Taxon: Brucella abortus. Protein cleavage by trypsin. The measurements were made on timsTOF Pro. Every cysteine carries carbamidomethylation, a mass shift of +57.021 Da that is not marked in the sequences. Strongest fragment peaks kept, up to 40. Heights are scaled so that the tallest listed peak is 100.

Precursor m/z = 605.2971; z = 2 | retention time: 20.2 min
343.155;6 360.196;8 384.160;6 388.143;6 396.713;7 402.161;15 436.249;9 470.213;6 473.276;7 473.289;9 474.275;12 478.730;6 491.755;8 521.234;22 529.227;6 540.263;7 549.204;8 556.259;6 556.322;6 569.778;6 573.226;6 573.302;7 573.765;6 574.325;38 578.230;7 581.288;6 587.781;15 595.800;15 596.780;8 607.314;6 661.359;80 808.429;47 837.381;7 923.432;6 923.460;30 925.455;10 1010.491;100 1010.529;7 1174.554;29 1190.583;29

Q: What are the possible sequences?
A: AQSDFSTLQGR
Estimated confidence: almost certain

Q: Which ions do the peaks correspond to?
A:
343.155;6[unknown] 360.196;8[y3] 384.160;6[unknown] 388.143;6[unknown] 396.713;7[unknown] 402.161;15[b4] 436.249;9[unknown] 470.213;6[unknown] 473.276;7[unknown] 473.289;9[y4] 474.275;12[unknown] 478.730;6[unknown] 491.755;8[unknown] 521.234;22[unknown] 529.227;6[unknown] 540.263;7[unknown] 549.204;8[unknown] 556.259;6[unknown] 556.322;6[y5-H2O] 569.778;6[y10 2+] 573.226;6[unknown] 573.302;7[unknown] 573.765;6[unknown] 574.325;38[y5] 578.230;7[unknown] 581.288;6[unknown] 587.781;15[unknown] 595.800;15[unknown] 596.780;8[precursor-NH3 2+] 607.314;6[unknown] 661.359;80[y6] 808.429;47[y7] 837.381;7[unknown] 923.432;6[unknown] 923.460;30[y8] 925.455;10[unknown] 1010.491;100[y9] 1010.529;7[unknown] 1174.554;29[unknown] 1190.583;29[unknown]

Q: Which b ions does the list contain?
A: b4.

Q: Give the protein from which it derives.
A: M23ase beta-sheet core domain-containing protein (BruAb1_1817, Q57B52), residues 298 to 308.

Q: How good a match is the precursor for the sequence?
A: Since the calculated m/z is 605.2966, the error works out to +0.9 ppm.

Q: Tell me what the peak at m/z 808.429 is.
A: The peak at m/z 808.429 belongs to y7, i.e. the last 7 residues (FSTLQGR), charge 1+.